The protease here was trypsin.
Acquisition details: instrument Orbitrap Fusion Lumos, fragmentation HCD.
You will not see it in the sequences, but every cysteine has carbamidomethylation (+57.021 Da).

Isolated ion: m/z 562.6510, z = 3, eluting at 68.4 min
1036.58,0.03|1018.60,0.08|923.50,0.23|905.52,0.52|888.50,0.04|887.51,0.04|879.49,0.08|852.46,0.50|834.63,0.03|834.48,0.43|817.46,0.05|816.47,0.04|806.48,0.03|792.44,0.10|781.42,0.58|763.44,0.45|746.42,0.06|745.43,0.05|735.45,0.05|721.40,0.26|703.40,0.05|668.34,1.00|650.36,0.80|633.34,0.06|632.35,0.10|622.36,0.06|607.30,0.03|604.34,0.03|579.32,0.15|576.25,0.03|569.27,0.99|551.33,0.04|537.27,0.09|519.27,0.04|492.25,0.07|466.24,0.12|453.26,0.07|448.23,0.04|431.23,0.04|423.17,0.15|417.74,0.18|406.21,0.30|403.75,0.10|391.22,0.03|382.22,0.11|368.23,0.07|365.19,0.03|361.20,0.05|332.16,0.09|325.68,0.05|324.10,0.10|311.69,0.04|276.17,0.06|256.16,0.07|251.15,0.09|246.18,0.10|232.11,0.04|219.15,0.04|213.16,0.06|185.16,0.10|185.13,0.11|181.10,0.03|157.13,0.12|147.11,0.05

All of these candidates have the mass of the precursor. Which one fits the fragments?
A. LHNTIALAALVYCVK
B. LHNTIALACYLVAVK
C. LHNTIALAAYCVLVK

Answer: A (LHNTIALAALVYCVK).

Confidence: very high, 99%
Explained peaks: {"y5+": 668.34, "y4+": 569.27, "b6+": 650.36, "y6+": 781.42, "b9+": 905.52, "y7+": 852.46, "b7+": 763.44, "b8+": 834.48, "y3+": 406.21, "y8+": 923.50, "b8++": 417.74, "int. VYC": 423.17, "b5+": 579.32, "b4+": 466.24, "int. IA-CO": 157.13, "b7++": 382.22, "int. IA": 185.13, "y2+": 246.18, "int. YC": 324.10, "b6-H2O+": 632.35, "int. LV-CO": 185.16, "b2+": 251.15, "b10+": 1018.60, "int. ALA": 256.16, "b9++": 453.26, "a6+": 622.36, "b6-NH3+": 633.34, "b7-NH3+": 746.42, "int. LV": 213.16, "y1+": 147.11, "a7+": 735.45, "b8-NH3+": 817.46, "b6++": 325.68, "b7-H2O+": 745.43, "b8-H2O+": 816.47, "b4-H2O+": 448.23, "b9-H2O+": 887.51, "a5+": 551.33, "a8+": 806.48, "y6++": 391.22, "b3+": 365.19, "y9+": 1036.58}